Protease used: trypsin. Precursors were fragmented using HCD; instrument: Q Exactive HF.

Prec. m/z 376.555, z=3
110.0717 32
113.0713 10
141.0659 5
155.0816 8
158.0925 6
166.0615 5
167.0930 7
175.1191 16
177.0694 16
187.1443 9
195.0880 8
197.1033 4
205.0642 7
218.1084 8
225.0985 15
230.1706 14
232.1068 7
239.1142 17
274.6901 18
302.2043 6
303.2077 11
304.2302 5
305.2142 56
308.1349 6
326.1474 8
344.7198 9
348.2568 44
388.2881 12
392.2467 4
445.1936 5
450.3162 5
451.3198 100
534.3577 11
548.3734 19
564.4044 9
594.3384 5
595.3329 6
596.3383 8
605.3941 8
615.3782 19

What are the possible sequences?
- THSHTIK(tmtpro): secure

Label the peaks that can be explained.
mz,ion
110.07,immonium H
232.11,b4++
239.11,b2
305.21,cleaved tag
308.13,b3-H2O
326.15,b3
445.19,b4-H2O
451.32,y1
564.40,y2

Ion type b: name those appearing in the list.
b2, b3 and b4.

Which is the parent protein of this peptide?
GMP synthase [glutamine-hydrolyzing] (At1g63660, Q9CAD1), residues 358 to 364; the same sequence is also encoded elsewhere (other genes: 3).

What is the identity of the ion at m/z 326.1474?
m/z 326.1474, ion b3, the first 3 residues (THS), charge 1+.